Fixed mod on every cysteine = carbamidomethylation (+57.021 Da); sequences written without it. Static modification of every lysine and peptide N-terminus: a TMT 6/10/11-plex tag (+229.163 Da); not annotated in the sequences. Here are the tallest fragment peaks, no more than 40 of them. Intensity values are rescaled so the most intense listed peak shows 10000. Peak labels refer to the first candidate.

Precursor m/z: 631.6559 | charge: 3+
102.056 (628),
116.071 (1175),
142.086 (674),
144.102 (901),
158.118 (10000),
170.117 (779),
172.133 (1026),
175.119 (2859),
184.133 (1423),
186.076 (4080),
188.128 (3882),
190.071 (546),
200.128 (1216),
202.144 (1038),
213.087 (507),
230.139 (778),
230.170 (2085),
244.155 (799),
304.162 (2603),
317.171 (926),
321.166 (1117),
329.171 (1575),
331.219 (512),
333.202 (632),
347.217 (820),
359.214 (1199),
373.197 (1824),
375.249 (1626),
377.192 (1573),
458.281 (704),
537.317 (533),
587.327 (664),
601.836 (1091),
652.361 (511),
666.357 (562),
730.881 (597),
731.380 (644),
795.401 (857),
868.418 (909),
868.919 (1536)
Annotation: 175.119 y(1)+; 304.162 y(2)+; 359.214 b(1)+; 458.281 b(2)+; 587.327 b(3)+; 537.317 b(5)++; 601.836 b(6)++; 666.357 b(7)++; 730.881 b(8)++; 795.401 b(9)++; 331.219 a(1)+; 102.056 Imm-E; 230.170 whole tag; 731.380 b(8)++ M+1
Leading candidate: EVEEKEEEEER
Match probability: 99%
Modifications: only the fixed ones
Calculated mass: 1891.9417 Da
Error: +2.2 ppm
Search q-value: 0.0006
Protein match: SH3 domain-binding protein 5 (Sh3bp5, Q9Z131)
Location: 22-32
Neutral mass: 1891.946 Da

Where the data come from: Sample from Mus musculus. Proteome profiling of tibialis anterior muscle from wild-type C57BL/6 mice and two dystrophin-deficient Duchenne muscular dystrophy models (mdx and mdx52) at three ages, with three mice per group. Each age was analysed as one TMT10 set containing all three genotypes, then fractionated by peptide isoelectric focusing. Sample details: strain: C57BL/6 background; material: tibialis anterior muscle; health: mixed: healthy and Duchenne muscular dystrophy models; multiplexed genotypes: wild type, mdx, mdx52 (3 mice each); fraction: IEF fraction 22. Proteolysis was carried out with trypsin. The fragmentation method was HCD, and the measurements were made on Q Exactive.